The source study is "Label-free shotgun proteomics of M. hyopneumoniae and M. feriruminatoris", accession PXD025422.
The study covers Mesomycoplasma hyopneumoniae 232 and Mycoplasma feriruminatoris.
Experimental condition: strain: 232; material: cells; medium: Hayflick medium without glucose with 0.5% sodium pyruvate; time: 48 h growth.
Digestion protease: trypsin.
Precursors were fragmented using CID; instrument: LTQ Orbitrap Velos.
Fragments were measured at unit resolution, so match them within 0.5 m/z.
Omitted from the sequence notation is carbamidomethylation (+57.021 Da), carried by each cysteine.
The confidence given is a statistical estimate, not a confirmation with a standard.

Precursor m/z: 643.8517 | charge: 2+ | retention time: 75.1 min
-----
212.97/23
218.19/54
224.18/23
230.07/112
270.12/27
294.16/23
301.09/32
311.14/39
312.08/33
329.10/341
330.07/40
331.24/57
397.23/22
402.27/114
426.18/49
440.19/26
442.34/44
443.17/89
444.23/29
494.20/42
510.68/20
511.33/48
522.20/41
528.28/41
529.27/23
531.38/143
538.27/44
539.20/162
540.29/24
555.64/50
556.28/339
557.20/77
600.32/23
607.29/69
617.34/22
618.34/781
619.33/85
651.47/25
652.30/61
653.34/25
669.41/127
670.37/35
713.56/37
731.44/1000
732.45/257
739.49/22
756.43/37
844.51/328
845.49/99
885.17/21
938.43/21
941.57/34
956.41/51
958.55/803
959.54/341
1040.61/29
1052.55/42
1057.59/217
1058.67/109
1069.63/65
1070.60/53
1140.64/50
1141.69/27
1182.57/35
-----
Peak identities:
y2+	218.19
y3+	331.24
y4+	402.27
y5+	531.38
y6+	618.34
y7+	731.44
y8+	844.51
y9+	958.55
y10+	1057.59
b2+	230.07
b3+	329.10
b4+	443.17
b5+	556.28
b6+	669.41
b7+	756.43
b9+	956.41
b10+	1069.63
b11+	1140.64
y6-H2O+	600.32
y9-NH3+	941.57
y10-NH3+	1040.61
b2-NH3+	212.97
b3-H2O+	311.14
b4-NH3+	426.18
b5-H2O+	538.27
b5-NH3+	539.20
b6-NH3+	652.30
b9-H2O+	938.43
b10-NH3+	1052.55
a3+	301.09
a5+	528.28
b4+ isotope	444.23
b5-NH3+ isotope	540.29
b5+ isotope	557.20
y6+ isotope	619.33
b6-NH3+ isotope	653.34
b6+ isotope	670.37
y7+ isotope	732.45
y8+ isotope	845.49
y9+ isotope	959.54
y10+ isotope	1058.67
b10+ isotope	1070.60
b11+ isotope	1141.69
Best match: NDVNLISEAIAK
Estimated probability: 0.99
PTMs: none
Formula: C55H95N15O20
Mass error: +0.8 ppm
Matched intensity: 90%
Bond coverage: 10 of 11
Protein: transketolase (tktA, Q600M4)
Organism: Mesomycoplasma hyopneumoniae
Precursor neutral mass: 1285.689 Da
Order not shown by the fragments: N1-D2